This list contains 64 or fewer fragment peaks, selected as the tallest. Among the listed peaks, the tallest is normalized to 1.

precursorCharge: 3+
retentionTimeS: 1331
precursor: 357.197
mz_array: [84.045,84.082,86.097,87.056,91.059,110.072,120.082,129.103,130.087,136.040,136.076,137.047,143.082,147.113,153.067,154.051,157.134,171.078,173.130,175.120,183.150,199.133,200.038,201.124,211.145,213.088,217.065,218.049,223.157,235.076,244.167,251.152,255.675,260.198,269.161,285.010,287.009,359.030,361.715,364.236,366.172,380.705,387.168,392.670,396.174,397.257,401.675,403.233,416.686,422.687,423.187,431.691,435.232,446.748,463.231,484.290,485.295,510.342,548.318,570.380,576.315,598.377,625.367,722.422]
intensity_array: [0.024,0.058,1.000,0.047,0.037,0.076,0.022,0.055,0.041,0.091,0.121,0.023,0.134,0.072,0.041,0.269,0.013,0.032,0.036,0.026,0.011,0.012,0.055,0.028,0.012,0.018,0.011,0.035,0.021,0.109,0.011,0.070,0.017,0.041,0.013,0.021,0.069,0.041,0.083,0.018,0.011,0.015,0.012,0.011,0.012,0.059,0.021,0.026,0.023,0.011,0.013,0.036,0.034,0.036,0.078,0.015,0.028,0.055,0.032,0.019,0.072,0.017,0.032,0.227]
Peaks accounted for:
ion	m/z
y1 +K	147.113
y2 +L	260.198
y3 +H	397.257
y3++	199.133
y4 +I	510.342
y4++	255.675
y5 +D	625.367
y6 +P	722.422
y6++	361.715
y7++ +M[Oxidation]	435.232
b2 +IS	201.124
y1-H2O	129.103
y1-NH3	130.087
y7-CH4SO++	403.233
a2	173.130
internal PD	213.088
internal SM[Oxidation]-H2O	217.065
internal IH-CO	223.157
internal SM[Oxidation]	235.076
internal IH	251.152
internal IHL	364.236
internal PDIH	463.231
internal PDIHL	576.315
Imm-K-NH3	84.082
Imm-L/I	86.097
Imm-H	110.072
Call: ISM[Oxidation]PDIHLK
Match probability: 0.99
Molecular formula: C47H80N12O14S | Backbone bonds with an ion: 7 of 8 | Protein: AHNAK nucleoprotein (AHNAK, A0A3Q2HJF2) | Taxon: Equus caballus

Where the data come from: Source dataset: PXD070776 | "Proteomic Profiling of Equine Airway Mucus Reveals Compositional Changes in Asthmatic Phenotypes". Species: Equus caballus. Conditions of this sample: material: airway mucus from bronchoalveolar lavage fluid; extract: Alcian Blue precipitated mucus pellet, FASP tryptic digest. Protease: trypsin. For these measurements the instrument was Q Exactive HF and fragmentation was done by HCD.